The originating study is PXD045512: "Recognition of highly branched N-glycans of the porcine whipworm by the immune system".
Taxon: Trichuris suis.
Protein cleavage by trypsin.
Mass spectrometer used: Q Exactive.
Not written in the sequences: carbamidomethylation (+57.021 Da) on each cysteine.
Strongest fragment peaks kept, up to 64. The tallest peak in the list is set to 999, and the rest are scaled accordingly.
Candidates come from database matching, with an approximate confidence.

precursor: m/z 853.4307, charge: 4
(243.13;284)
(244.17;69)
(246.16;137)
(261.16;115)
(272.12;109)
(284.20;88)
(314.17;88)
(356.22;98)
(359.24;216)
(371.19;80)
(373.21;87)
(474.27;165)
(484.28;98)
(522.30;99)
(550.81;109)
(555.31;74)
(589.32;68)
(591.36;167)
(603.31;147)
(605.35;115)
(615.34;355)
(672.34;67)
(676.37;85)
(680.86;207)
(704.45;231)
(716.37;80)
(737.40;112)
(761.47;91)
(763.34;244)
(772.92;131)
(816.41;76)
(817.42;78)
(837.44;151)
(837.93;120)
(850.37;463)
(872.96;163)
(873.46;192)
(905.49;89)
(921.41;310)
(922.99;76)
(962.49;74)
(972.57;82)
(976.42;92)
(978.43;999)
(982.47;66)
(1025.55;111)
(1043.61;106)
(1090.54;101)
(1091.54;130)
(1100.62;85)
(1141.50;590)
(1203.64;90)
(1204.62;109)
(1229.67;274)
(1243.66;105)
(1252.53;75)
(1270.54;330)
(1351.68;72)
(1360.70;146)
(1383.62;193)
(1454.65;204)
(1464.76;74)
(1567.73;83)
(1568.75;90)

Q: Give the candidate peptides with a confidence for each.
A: ILGAHVIGPNAGEMIAEAVIALEYGASCEDIAR
Assignment confidence: 0.99

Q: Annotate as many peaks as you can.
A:
y(2)+	246.16
y(3)+	359.24
y(4)+	474.27
y(5)+	603.31
y(6)+	763.34
y(7)+	850.37
y(8)+	921.41
y(9)+	978.43
y(10)+	1141.50
y(11)+	1270.54
y(12)+	1383.62
y(13)+	1454.65
y(14)+	1567.73
y(20)++	1091.54
b(3)+	284.20
b(6)+	591.36
b(7)+	704.45
b(8)+	761.47
b(10)+	972.57
b(11)+	1043.61
b(11)++	522.30
b(12)+	1100.62
b(12)++	550.81
b(13)+	1229.67
b(13)++	615.34
b(14)+	1360.70
b(14)++	680.86
b(15)++	737.40
b(16)++	772.92
b(17)++	837.44
b(18)++	872.96
y(11)-H2O+	1252.53
b(14)-NH3++	672.34
int LE	243.13
int AEA	272.12
int IAE	314.17
int AEAV	371.19
b(18)++ 13C	873.46

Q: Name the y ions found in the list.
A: y2, y3, y4, y5, y6, y7, y8, y9, y10, y11, y12, y13, y14 and y20.

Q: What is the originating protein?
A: Dihydrolipoyl dehydrogenase (M514_06698, A0A085NHL9), residues 460 to 492 (shared; other genes: 1).

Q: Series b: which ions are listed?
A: b3, b6, b7, b8, b10, b11, b12, b13, b14, b15, b16, b17 and b18.